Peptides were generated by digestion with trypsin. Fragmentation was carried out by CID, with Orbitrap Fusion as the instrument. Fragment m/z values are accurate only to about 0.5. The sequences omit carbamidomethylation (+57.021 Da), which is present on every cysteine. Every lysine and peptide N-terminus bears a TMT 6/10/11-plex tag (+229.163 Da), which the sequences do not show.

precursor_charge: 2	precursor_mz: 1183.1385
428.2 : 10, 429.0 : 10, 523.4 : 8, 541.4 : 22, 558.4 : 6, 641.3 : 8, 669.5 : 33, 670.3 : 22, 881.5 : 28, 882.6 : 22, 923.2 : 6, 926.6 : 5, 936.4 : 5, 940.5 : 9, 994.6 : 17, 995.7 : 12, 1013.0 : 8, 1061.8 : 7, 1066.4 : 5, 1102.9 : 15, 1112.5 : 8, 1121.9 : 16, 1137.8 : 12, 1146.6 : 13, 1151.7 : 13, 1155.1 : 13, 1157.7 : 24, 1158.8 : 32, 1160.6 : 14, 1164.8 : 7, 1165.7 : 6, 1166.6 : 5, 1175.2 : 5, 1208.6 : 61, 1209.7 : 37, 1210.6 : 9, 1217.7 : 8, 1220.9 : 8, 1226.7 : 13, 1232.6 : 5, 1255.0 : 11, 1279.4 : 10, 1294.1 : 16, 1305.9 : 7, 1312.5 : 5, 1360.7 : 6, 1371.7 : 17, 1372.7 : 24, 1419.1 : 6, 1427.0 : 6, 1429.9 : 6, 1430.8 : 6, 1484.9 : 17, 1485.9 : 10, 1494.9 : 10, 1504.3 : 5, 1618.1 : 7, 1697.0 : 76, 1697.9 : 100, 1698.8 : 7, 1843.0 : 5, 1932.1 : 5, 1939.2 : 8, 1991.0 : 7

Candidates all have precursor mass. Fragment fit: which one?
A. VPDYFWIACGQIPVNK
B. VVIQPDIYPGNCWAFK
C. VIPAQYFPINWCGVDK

Answer: B
The counts of b and y ions that match are 1 for A, 14 for B and 2 for C.

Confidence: secure
Fragment ions:
* 1697.0 = y12+
* 1208.6 = y8+
* 1209.7 = y8+ 13C
* 669.5 = b4+
* 881.5 = b6+
* 1157.7 = b8+
* 541.4 = b3+
* 1484.9 = y10+
* 994.6 = b7+
* 1371.7 = y9+
* 1226.7 = a9+
* 995.7 = b7+ 13C
* 1485.9 = y10+ 13C
* 428.2 = b2+
* 940.5 = y5+
* 523.4 = y2+
* 1843.0 = b14+